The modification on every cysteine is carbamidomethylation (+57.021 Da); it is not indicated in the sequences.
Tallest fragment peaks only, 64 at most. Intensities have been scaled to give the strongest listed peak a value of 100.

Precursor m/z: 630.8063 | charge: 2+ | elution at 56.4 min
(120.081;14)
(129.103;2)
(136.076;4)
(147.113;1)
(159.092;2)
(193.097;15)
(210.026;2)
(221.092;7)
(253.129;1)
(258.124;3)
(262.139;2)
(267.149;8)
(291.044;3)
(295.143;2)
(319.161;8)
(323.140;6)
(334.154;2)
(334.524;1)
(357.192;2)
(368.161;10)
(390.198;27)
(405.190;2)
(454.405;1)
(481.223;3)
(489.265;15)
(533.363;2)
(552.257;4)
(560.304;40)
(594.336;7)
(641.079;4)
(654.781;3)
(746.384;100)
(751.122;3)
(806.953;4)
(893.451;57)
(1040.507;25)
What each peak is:
147.113: y1 +K
262.139: y2 +D
319.161: y3 +G
390.198: y4 +A
489.265: y5 +V
560.304: y6 +A
746.384: y7 +W
893.451: y8 +F
1040.507: y9 +F
221.092: b2 +GY
368.161: b3 +F
129.103: y1-18
193.097: a2
258.124: internal WA
267.149: internal FF-28
295.143: internal FF
334.154: internal FW
357.192: internal WAV
405.190: internal FWA
481.223: internal FFW
552.257: internal FFWA
120.081: imm. F
136.076: imm. Y
159.092: imm. W
Best candidate: GYFFWAVAGDK
Confidence: very strong
Formula: C63H81N13O15 | Precursor mass error: +0.4 ppm | Cleavages seen: 9 of 10 | Precursor neutral mass: 1259.598 Da | Order not fixed by the main ion series: G1-Y2

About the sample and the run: Digested with trypsin. The data come from Q Exactive.